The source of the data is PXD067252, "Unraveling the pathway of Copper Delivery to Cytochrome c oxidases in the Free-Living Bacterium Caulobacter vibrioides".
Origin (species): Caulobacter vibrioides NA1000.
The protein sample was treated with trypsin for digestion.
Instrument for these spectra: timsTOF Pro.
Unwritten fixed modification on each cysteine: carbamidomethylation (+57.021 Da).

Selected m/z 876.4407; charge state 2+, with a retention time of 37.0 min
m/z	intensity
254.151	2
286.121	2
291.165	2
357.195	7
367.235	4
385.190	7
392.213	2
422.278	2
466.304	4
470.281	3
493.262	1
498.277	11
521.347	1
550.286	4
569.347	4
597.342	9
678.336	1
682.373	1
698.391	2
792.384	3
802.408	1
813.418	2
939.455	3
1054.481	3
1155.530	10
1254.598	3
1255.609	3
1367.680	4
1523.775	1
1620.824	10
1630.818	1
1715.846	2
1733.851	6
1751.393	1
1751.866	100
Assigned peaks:
291.165,y3
392.213,y4
493.262,y5
550.286,y6
678.336,y7
792.384,y8
939.455,y9
1054.481,y10
1155.530,y11
1254.598,y12
1367.680,y13
1523.775,y15
1620.824,y16
286.121,b3
385.190,b4
498.277,b5
597.342,b6
698.391,b7
813.418,b8
802.408,y16-NH3²⁺
357.195,a4
470.281,a5
569.347,a6
1751.866,parent
254.151,int. PGV
367.235,int. PGVL
466.304,int. PGVLV
1255.609,y12 iso1
Likeliest peptide: MPGVLVTDFNQGTTSGK (prob. 0.99)
Modifications: none | Monoisotopic mass: 1750.8560 Da | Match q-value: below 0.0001 | Species: Caulobacter vibrioides | Residues whose order the peaks leave open: S15-K17